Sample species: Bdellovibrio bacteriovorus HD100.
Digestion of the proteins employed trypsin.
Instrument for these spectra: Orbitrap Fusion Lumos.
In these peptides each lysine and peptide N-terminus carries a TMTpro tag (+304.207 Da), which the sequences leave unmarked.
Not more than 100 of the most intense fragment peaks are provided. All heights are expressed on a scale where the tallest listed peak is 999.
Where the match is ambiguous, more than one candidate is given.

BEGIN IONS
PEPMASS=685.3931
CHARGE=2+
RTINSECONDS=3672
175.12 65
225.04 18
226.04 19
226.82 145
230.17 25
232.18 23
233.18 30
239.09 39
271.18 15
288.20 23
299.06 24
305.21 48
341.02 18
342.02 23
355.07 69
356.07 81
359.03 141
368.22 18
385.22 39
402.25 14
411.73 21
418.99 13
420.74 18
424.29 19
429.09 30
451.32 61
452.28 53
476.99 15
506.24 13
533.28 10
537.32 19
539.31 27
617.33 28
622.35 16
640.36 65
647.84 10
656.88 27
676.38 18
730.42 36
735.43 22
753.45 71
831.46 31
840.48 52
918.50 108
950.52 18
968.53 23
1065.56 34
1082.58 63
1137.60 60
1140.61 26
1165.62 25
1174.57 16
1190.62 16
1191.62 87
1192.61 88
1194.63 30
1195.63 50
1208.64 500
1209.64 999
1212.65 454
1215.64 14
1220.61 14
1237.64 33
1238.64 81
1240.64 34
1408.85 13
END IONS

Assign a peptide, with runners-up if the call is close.
FSTLSQNIR (confident, 99%)

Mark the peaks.
175.12 y1; 271.18 y2-17; 288.20 y2; 305.21 whole tag; 385.22 y3-17; 402.25 y3; 424.29 a1; 452.28 b1; 539.31 b2; 617.33 y5; 622.35 b3-18; 640.36 b3; 676.38 parent-18(2+); 730.42 y6; 735.43 b4-18; 753.45 b4; 831.46 y7; 840.48 b5; 918.50 y8; 950.52 b6-18; 968.53 b6; 1065.56 b7-17; 1082.58 b7

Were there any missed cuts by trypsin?
Zero.

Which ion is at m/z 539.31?
The annotation at m/z 539.31 is b2, which stands for the first 2 residues (FS), charge 1+.